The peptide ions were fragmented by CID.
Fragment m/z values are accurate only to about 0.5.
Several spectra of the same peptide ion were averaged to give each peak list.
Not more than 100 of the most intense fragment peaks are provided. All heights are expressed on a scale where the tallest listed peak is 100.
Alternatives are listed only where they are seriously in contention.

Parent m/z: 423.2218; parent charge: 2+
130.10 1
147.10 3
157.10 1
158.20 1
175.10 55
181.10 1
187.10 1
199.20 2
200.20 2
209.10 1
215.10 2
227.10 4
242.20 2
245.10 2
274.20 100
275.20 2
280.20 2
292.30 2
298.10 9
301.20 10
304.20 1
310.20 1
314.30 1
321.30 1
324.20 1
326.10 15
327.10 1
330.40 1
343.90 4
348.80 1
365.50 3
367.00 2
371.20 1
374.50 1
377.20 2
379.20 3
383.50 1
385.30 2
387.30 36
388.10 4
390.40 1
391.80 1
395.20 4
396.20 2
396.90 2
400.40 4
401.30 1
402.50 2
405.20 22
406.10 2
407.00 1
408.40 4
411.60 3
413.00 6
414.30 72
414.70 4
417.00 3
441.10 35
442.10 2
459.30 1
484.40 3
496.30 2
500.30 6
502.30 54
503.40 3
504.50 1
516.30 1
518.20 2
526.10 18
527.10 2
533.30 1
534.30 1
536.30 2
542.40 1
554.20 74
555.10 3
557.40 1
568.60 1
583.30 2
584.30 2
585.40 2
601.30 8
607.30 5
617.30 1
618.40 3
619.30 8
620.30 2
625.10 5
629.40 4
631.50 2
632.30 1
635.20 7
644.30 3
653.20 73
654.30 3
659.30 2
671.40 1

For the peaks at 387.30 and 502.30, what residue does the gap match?
The observed gap, 115.00, agrees with the residue mass of aspartate (D), 115.03.

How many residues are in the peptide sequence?
The peptide is 7 residues long.

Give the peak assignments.
175.10,y1 +R
274.20,y2 +V
387.30,y3 +L
502.30,y4 +D
601.30,y5 +V
301.20,y5^2
245.10,b2 +ED
583.30,y5-H2O
584.30,y5-NH3
227.10,b2-H2O
326.10,b3-H2O
441.10,b4-H2O
554.20,b5-H2O
414.30,p-H2O^2
388.10,y3 13C
442.10,b4-H2O 13C
503.40,y4 13C
555.10,b5-H2O 13C

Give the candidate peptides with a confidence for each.
EDVDLVR
Confidence: almost certain

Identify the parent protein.
C-1-tetrahydrofolate synthase, cytoplasmic (SPBC839.16, Q8WZJ7), residues 728 to 734.